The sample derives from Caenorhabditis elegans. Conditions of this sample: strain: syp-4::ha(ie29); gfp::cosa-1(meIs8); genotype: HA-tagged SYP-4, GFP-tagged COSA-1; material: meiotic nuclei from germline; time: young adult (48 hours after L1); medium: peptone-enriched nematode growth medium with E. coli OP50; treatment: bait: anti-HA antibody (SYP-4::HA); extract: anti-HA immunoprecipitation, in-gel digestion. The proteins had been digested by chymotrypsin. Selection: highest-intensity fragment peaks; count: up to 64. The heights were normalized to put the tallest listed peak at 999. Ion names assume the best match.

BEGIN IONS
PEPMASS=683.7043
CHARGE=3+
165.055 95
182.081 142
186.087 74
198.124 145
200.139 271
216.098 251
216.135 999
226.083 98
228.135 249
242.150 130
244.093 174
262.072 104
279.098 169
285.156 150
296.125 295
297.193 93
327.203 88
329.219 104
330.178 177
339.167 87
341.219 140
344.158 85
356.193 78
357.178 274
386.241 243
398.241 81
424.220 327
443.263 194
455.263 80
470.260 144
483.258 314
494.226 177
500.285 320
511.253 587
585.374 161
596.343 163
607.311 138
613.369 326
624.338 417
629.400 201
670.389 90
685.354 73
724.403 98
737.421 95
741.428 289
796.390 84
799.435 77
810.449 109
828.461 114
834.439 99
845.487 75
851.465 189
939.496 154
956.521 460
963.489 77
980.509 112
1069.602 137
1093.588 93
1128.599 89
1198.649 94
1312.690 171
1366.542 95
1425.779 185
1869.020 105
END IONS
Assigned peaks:
y1 +Y: 182.081
y2 +N: 296.125
y3 +K: 424.220
y4 +S: 511.253
y5 +I: 624.338
y6 +L: 737.421
y7 +N: 851.465
y8 +E: 980.509
y9 +L: 1093.588
b2 +SK: 216.135
b4 +VA: 386.241
b5 +N: 500.285
b6 +I: 613.369
b7 +Q: 741.428
b8 +S: 828.461
b9 +Q: 956.521
b10 +L: 1069.602
b11 +E: 1198.649
b12 +N: 1312.690
b13 +L: 1425.779
y2-NH3: 279.098
y4-NH3: 494.226
y5-NH3: 607.311
y7-NH3: 834.439
y8-NH3: 963.489
b2-H2O: 198.124
b3-H2O: 297.193
b5-NH3: 483.258
b6-NH3: 596.343
b7-NH3: 724.403
b8-H2O: 810.449
b9-NH3: 939.496
a6: 585.374
internal AN: 186.087
internal NI-CO: 200.139
internal QS: 216.098
internal EN-H2O: 226.083
internal NI: 228.135
internal IQ: 242.150
internal EN: 244.093
internal VAN: 285.156
internal ISK: 329.219
internal SKN: 330.178
internal LEN-H2O: 339.167
internal NLI: 341.219
internal QSQ: 344.158
internal NIQ: 356.193
internal LEN: 357.178
internal VANI: 398.241
internal ISKN: 443.263
internal LENL: 470.260
Peptide candidates:
#1 SKVANIQSQLENLISKNY, probability 99%
Modifications: none; Molecular formula: C89H149N25O30; Calculated mass: 2048.0902 Da; Precursor mass error: +0.4 ppm; Explained intensity: 89%; Bonds covered: 15 of 17